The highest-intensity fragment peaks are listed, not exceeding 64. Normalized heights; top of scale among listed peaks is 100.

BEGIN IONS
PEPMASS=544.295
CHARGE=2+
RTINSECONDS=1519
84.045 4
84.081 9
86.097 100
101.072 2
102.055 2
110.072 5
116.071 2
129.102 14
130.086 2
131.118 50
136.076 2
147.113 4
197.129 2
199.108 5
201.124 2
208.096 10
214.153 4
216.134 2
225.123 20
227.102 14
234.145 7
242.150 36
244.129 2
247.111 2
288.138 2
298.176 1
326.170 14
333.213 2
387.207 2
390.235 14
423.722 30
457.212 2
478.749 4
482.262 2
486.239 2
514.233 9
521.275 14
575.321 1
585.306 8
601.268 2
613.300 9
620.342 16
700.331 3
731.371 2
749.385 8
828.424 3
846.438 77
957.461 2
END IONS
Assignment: LQPEVMGVSK, very strong
Modifications: none; Elemental formula: C47H82N12O15S; Monoisotopic mass: 1086.5743 Da; Cleavages seen: 8 of 9; Precursor neutral mass: 1086.575 Da; Order taken from the database: L1-Q2
Fragment annotation:
147.11,y1 +K
234.15,y2 +S
333.21,y3 +V
390.24,y4 +G
521.28,y5 +M
620.34,y6 +V
749.39,y7 +E
846.44,y8 +P
423.72,y8^2
242.15,b2 +LQ
129.10,y1-18
130.09,y1-17
216.13,y2-18
731.37,y7-18
828.42,y8-18
957.46,y9-17
478.75,y9-18^2
225.12,b2-17
214.15,a2
199.11,internal PE-28
227.10,internal PE
244.13,internal GVS
288.14,internal VMG
326.17,internal PEV
387.21,internal VMGV
457.21,internal PEVM
514.23,internal PEVMG
613.30,internal PEVMGV
84.05,imm(E-18)
84.08,imm(K-17)
86.10,imm(L/I)
101.07,imm(Q)
102.06,imm(E)

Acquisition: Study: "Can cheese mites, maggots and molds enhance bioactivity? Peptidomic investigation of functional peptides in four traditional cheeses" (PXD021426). Organisms in this study: Bos taurus and Ovis aries. Digestion enzyme: trypsin. Instrument: Q Exactive.